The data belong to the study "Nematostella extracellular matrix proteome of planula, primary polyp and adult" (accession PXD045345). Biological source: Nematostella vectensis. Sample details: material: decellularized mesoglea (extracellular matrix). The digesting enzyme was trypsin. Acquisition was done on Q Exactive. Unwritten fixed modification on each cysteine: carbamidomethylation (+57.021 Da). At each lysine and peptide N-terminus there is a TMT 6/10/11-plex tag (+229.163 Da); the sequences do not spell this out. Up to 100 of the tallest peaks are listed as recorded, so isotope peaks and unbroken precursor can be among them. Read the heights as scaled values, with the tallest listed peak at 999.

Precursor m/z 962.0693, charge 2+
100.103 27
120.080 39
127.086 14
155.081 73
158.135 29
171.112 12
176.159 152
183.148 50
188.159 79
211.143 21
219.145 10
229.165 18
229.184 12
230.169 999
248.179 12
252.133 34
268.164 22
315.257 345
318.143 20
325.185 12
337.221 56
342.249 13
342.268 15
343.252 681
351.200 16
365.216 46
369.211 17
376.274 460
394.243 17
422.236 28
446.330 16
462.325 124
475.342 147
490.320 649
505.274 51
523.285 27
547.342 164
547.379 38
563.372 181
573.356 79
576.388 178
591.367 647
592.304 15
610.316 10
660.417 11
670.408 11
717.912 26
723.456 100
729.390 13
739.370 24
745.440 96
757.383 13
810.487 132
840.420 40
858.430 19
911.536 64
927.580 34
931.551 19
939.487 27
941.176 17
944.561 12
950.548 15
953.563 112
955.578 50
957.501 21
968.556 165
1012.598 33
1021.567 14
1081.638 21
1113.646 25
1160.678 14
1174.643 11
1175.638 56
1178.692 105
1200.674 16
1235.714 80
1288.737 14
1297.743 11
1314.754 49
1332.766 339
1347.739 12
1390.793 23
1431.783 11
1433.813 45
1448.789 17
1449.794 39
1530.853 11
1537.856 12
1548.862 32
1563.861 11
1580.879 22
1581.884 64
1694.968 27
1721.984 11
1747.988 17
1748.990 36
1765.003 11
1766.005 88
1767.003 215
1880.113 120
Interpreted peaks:
m/z 376.27: y1
m/z 475.34: y2
m/z 576.39: y3
m/z 723.46: y4
m/z 810.49: y5
m/z 911.54: y6
m/z 968.56: y7
m/z 1081.64: y8
m/z 1178.69: y9
m/z 1235.71: y10
m/z 1332.77: y11
m/z 1433.81: y12
m/z 1580.88: y13
m/z 343.25: b1
m/z 490.32: b2
m/z 591.37: b3
m/z 745.44: b5
m/z 955.58: b7
m/z 1012.60: b8
m/z 1113.65: b9
m/z 1200.67: b10
m/z 1347.74: b11
m/z 1448.79: b12
m/z 950.55: y7-H2O
m/z 1160.68: y9-H2O
m/z 1314.75: y11-H2O
m/z 1563.86: y13-NH3
m/z 573.36: b3-H2O
m/z 670.41: b4-H2O
m/z 315.26: a1
m/z 462.33: a2
m/z 563.37: a3
m/z 927.58: a7
m/z 127.09: internal PG-CO
m/z 155.08: internal PG
m/z 171.11: internal LG
m/z 183.15: internal PL-CO
m/z 211.14: internal PL
m/z 252.13: internal PGP
m/z 268.16: internal GPL
m/z 325.19: internal GPLG
m/z 365.22: internal PGPL
m/z 369.21: internal PLGT
m/z 422.24: internal PGPLG
m/z 523.29: internal PGPLGT
m/z 120.08: immonium F
m/z 230.17: intact tag
Match: LFTPGPLGTSFTVK
Estimated confidence: 99%
Lower-ranked matches: none in contention
Molecular formula: C86[13C]8H149N17[15N]2O23; Bond coverage: 13 of 13; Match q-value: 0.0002; Protein match: Alanine--glyoxylate aminotransferase (NEMVEDRAFT_v1g170730, A7SHM7); Taxon: Nematostella vectensis; Residues the ladder does not order: none